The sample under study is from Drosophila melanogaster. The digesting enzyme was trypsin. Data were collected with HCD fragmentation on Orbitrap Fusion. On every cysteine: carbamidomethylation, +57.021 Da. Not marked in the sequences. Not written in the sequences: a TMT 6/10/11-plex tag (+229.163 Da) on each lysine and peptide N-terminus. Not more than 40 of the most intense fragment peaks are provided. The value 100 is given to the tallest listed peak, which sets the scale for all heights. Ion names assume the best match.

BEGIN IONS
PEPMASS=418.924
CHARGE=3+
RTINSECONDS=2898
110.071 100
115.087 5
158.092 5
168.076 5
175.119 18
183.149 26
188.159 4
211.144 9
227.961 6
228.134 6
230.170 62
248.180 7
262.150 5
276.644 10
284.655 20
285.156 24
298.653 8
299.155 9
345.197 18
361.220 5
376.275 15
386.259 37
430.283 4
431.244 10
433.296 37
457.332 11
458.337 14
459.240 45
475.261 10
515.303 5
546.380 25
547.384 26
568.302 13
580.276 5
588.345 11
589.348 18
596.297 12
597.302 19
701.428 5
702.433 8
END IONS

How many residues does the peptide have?
Residue count: 7.

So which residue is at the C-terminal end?
Lysine (K)

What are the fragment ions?
- y1 +K, 376.275
- y2 +G, 433.296
- y3 +L, 546.380
- b1 +D, 345.197
- b2 +N, 459.240
- b3 +H, 596.297
- b3^2, 298.653
- a2, 431.244
- a3, 568.302
- imm(H), 110.071
- tag ion, 230.170

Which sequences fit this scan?
1. DNHLLGK (0.99)

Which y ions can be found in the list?
y1, y2 and y3.

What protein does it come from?
Endoplasmic reticulum chaperone BiP (Hsc70-3, P29844), residues 475 to 481 (not unique: other genes encoding it, 1).